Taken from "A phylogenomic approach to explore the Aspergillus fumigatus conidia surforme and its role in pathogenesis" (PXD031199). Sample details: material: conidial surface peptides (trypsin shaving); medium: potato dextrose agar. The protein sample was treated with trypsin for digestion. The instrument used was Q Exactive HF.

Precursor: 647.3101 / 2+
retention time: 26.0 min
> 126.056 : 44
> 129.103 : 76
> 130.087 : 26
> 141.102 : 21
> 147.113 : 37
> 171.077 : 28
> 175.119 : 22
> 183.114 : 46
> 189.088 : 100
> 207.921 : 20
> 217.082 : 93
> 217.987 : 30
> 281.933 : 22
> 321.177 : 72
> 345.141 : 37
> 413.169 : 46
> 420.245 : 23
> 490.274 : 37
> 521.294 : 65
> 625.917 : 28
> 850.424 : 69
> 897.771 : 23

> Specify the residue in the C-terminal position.
K = lysine.

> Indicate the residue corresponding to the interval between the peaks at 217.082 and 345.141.
Peak-to-peak difference 128.059; matches glutamine (Q), residue mass 128.059.

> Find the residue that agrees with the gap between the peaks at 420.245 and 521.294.
The spacing comes out at 101.049. That corresponds to threonine (T), residue mass 101.048.

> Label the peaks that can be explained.
m/z 129.103: y1-H2O
m/z 130.087: y1-NH3
m/z 147.113: y1
m/z 189.088: a2
m/z 217.082: b2
m/z 321.177: y3
m/z 345.141: b3
m/z 420.245: y4
m/z 521.294: y5
m/z 850.424: y8

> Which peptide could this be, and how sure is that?
SEQVDDVTVSSK
Confidence: 0.99
Lower-ranked matches: -

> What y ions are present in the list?
y1, y3, y4, y5 and y8.

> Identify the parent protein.
Beta-hexosaminidase (IFM46972_05608, A0A8H3NRX0, Aspergillus udagawae), residues 600 to 611 (shared; other genes: 7).

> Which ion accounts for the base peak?
That's a2 at m/z 189.088, in other words the first 2 residues (SE), charge 1+, minus CO.

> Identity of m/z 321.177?
That's y3 at m/z 321.177, in other words the last 3 residues (SSK), charge 1+.